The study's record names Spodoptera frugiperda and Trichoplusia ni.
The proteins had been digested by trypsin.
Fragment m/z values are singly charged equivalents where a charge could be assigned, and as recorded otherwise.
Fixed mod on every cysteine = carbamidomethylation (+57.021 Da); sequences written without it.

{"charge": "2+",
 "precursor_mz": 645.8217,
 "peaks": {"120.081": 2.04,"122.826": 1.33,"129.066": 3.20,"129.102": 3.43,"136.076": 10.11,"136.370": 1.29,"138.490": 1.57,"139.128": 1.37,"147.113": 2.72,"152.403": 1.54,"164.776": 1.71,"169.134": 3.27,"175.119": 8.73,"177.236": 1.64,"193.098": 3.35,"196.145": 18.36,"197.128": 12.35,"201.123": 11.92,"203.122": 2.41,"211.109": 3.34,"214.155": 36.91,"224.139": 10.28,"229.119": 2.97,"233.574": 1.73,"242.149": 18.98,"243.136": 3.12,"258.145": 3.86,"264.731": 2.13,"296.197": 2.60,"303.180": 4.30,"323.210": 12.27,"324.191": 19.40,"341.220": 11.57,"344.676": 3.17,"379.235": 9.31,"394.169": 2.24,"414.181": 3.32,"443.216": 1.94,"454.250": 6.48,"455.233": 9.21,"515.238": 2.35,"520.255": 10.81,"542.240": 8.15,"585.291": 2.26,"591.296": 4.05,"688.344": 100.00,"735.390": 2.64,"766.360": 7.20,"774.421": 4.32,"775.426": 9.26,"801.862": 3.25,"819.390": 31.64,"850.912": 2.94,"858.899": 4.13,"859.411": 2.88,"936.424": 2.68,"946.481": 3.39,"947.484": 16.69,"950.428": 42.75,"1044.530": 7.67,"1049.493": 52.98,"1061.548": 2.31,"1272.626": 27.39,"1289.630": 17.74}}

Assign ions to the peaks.
147.113  y1 +K
520.255  y5
591.296  y6 +A
688.344  y7 +P
344.676  y7++
819.390  y8 +M
950.428  y9 +M
1049.493  y10 +V
242.149  b2 +QI
341.220  b3 +V
129.102  y1-H2O
258.145  y2-NH3
224.139  b2-H2O
323.210  b3-H2O
324.191  b3-NH3
454.250  b4-H2O
455.233  b4-NH3
585.291  b5-H2O
214.155  a2
129.066  internal-AG
414.181  internal-PAGGM
542.240  internal-PAGGMQ

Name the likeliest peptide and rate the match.
QIVMMPAGGMQK (confidence 0.99)

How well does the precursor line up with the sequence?
The m/z calculates to 645.8220, so the error is -0.4 ppm.